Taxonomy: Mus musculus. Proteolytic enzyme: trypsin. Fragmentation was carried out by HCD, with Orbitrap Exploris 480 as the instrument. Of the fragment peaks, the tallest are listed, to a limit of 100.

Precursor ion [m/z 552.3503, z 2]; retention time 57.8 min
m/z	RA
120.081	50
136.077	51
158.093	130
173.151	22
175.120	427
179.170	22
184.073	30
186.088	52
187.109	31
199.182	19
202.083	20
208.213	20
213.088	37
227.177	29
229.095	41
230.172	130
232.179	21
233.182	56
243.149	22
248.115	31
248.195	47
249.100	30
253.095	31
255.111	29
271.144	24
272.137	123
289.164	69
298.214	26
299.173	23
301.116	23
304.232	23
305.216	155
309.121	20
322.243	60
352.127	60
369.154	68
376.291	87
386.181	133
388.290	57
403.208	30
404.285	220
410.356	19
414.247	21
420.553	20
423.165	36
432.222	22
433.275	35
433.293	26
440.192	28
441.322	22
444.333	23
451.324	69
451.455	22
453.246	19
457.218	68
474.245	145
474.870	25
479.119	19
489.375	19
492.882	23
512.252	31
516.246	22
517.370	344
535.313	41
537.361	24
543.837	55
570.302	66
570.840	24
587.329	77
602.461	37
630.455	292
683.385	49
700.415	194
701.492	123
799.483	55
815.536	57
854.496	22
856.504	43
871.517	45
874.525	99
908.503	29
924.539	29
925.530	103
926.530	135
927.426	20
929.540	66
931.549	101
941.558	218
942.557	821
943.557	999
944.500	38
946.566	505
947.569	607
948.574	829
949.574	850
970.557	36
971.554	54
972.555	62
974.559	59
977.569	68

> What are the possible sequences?
[+304.2071]-VLLANNR, 99%

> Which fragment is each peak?
y1	175.120
b2	517.370
b3	630.455
b1	404.285
y6	700.415
tag ion	305.216
y4	474.245
y3-NH3	386.181
y1-NH3	158.093
y2-NH3	272.137
b4	701.492
a1	376.291
y5	587.329
y2	289.164
y4-NH3	457.218
y5-NH3	570.302
b5	815.536
p-NH3²⁺	543.837
y6-NH3	683.385
a3	602.461
y3	403.208
internal LLA	298.214
internal LAN	299.173
a2	489.375

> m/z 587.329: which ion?
The peak at m/z 587.329 is y5: the last 5 residues (LANNR), charge 1+.